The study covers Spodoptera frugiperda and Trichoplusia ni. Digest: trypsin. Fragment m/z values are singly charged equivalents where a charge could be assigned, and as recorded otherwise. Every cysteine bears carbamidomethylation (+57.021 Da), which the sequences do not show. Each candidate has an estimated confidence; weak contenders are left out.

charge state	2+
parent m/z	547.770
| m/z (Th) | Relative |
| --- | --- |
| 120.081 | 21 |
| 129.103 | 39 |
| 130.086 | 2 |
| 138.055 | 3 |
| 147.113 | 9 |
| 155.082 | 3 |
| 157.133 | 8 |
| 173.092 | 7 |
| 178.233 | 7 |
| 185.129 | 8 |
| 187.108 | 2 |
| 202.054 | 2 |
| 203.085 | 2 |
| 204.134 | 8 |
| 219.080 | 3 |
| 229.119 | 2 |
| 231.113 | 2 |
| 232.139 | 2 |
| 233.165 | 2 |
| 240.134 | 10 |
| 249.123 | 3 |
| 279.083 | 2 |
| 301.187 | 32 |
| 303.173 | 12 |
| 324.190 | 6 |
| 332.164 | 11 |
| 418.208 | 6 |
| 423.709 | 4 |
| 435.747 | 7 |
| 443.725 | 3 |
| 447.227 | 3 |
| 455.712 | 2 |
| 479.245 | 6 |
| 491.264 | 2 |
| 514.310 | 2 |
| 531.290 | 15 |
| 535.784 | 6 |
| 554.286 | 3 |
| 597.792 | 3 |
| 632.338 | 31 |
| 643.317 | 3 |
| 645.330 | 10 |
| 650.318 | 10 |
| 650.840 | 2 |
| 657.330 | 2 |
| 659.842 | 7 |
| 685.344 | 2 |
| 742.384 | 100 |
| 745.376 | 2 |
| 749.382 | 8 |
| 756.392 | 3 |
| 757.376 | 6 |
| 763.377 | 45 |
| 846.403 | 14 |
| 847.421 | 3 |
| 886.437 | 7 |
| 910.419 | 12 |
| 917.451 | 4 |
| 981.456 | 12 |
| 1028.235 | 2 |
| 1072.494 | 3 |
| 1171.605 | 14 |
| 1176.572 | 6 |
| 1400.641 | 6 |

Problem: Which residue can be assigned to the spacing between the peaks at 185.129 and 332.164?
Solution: The separation is 147.035, consistent with methionine (M) with oxidation at residue mass 147.035.

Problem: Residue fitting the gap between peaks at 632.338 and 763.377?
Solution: The match is methionine (M): gap 131.039, residue mass 131.040.

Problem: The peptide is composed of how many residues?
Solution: It has 10 residues.

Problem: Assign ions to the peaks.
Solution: 232.139 (y2); 303.173 (y3); 418.208 (y4); 531.290 (y5); 632.338 (y6); 763.377 (y7); 910.419 (y8); 455.712 (y8(2+)); 981.456 (y9); 185.129 (b2); 332.164 (b3); 745.376 (y7-H2O); 423.709 (y8-CH4SO(2+)); 917.451 (y9-CH4SO); 157.133 (a2)

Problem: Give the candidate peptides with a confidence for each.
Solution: {"IAM[+15.9949]MTLDAGR": "99%"}

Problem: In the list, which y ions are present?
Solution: y2, y3, y4, y5, y6, y7, y8 and y9.

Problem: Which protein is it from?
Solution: Short-chain specific acyl-CoA dehydrogenase, mitochondrial (LOC118274443, A0A2H1V0Y7, Spodoptera frugiperda), residues 258 to 267; it is shared, with other genes numbering 1.

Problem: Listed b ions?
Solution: b2 and b3.